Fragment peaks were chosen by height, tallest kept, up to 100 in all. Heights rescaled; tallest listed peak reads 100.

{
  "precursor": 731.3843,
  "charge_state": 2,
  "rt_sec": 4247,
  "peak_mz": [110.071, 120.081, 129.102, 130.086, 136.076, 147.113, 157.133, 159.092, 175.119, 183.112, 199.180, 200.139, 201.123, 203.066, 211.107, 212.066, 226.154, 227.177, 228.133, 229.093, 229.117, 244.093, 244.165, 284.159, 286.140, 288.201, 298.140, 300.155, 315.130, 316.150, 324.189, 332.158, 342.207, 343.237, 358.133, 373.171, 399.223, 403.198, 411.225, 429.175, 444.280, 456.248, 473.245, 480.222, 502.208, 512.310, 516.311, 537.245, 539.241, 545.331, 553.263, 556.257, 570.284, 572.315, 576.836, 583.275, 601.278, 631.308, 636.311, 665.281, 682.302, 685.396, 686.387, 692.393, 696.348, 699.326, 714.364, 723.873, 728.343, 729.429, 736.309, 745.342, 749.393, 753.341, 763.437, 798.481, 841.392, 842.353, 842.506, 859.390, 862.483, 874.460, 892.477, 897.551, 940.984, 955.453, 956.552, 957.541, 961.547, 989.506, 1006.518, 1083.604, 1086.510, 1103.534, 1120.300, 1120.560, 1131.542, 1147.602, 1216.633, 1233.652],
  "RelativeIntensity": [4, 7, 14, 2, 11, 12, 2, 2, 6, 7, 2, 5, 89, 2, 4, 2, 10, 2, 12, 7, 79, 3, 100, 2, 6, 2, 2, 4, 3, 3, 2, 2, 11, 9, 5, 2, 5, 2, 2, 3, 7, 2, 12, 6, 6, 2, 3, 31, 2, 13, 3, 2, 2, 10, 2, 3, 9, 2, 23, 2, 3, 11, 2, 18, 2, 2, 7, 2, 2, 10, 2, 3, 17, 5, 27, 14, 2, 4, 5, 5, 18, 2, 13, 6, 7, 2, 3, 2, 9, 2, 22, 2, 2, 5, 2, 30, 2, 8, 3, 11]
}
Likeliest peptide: DLLNNEAFTTVPK
Probability correct: 99%
PTMs: none | Formula: C65H104N16O22 | Monoisotopic mass: 1460.7511 Da | Species: Nasonia vitripennis | Neutral mass: 1460.754 Da | Order taken from the database: D1-L2
Matched peaks:
244.17	y2
201.12	a2
229.12	b2
1120.56	y10
763.44	y7
1006.52	y9
692.39	y6
129.10	y1-H2O
892.48	y8
545.33	y5
228.13	int(LN)
147.11	y1
342.21	b3
1233.65	y11
226.15	y2-H2O
343.24	y3
120.08	Imm-F
444.28	y4
229.09	int(NN)
200.14	int(LN-CO)
1103.53	y10-NH3
358.13	int(NNE)
753.34	b7-NH3
399.22	int(TTVP)
211.11	b2-H2O
682.30	b6-NH3
244.09	int(NE)
553.26	b5-NH3
429.18	int(NNEA)
315.13	int(NEA)
1216.63	y11-NH3
130.09	y1-NH3
699.33	b6
199.18	int(LL-CO)
324.19	b3-H2O
456.25	b4
570.28	b5
227.18	int(LL)
989.51	y9-NH3
874.46	y8-H2O
Likely co-fragmented peptide: SDIGEVLLVGGM[Oxidation]TR (2+), giving y1 175.12, b2 203.07, b3 316.15, b4 373.17, y4 480.22, y5 537.25, b6 601.28, y6 636.31, b7 714.36, y7 749.39, y8 862.48, y9 961.55

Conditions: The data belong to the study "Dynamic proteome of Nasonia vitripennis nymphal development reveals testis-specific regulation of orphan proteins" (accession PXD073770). The material is from Nasonia vitripennis. Cleavage enzyme: trypsin. The instrument in this experiment was Q Exactive HF.